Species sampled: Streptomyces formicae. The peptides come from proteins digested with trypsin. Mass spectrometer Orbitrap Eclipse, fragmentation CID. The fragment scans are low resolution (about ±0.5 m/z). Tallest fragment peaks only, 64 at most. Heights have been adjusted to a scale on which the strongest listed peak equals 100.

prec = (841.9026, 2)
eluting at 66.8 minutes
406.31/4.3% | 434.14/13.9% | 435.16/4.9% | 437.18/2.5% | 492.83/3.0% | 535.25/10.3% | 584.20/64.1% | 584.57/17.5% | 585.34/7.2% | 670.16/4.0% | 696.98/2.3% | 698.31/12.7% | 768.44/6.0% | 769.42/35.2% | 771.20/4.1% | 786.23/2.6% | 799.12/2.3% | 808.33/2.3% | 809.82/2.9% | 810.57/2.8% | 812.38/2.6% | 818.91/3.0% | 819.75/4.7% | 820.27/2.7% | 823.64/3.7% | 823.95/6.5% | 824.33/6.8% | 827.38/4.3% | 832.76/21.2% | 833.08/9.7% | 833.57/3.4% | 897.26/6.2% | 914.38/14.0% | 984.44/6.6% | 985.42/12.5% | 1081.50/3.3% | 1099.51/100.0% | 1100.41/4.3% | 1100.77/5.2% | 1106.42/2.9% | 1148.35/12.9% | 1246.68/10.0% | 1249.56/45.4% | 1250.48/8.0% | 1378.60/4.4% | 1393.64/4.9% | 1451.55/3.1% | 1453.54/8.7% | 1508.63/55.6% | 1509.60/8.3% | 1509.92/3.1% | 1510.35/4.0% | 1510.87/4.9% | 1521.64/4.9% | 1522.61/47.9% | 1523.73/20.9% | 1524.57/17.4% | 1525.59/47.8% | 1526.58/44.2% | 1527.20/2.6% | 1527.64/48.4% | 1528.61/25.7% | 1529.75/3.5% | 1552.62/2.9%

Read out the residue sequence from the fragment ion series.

Converting the precursor at m/z 841.9026 (2+) to neutral mass gives 1681.791 Da.

The y series goes from the C-terminus, and its starting value is water plus a proton (19.018):
y? 437.18: +418.16 = an unread stretch
y? 584.20: +147.02 = F
y? 786.23: +202.03 = a gap that fits A + M, or D + S, or T + T (order open)
y? 914.38: +128.15 = a gap that fits Q, or A + G (order open)
y? 985.42: +71.04 = A
y? 1148.35: +162.93 = Y
y? 1249.56: +101.21 = T
Whole peptide (MH+) minus the last y ion: 433.24 = E with the terminal +304.21

Take a proton (1.007) as the start and read the b series from the N-terminus:
b1 434.14: +433.13 = E with the terminal +304.21
b2 535.25: +101.11 = T
b3 698.31: +163.06 = Y
b4 769.42: +71.11 = A
b? 984.44: +215.02 = a gap that fits N + T, or Q + S (order open)
b? 1099.51: +115.07 = D
b? 1246.68: +147.17 = F
b? 1393.64: +146.96 = F
b? 1508.63: +114.99 = D
Remaining mass between the last b ion and MH+ - H2O: 156.16 = R

Across the two ladders, b 984.44 to the complement of y 786.23: 86.86 = S

These singly charged ions give only part of the sequence: [TMTpro]-ETYA[128.15 Da]SDFFDR.

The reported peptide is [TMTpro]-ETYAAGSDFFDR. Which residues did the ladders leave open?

- AG: calculated 128.059, observed 128.15
Calculated mass 1681.791 Da; observed 1681.791 Da.

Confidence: 0.99
What each peak is: 1099.51: b8+ | 584.20: y4+ | 1508.63: b11+ | 1249.56: y11+ | 769.42: b4+ | 832.76: parent-H2O++ | 914.38: y8+ | 434.14: b1+ | 1148.35: y10+ | 698.31: b3+ | 985.42: y9+ | 535.25: b2+ | 1246.68: b9+ | 1509.60: b11+ 13C | 1250.48: y11+ 13C | 984.44: b7+ | 768.44: y6-H2O+ | 1393.64: b10+ | 435.16: b1+ 13C | 1100.41: b8+ 13C | 406.31: a1+ | 1081.50: b8-H2O+ | 812.38: a5+ | 786.23: y6+ | 437.18: y3+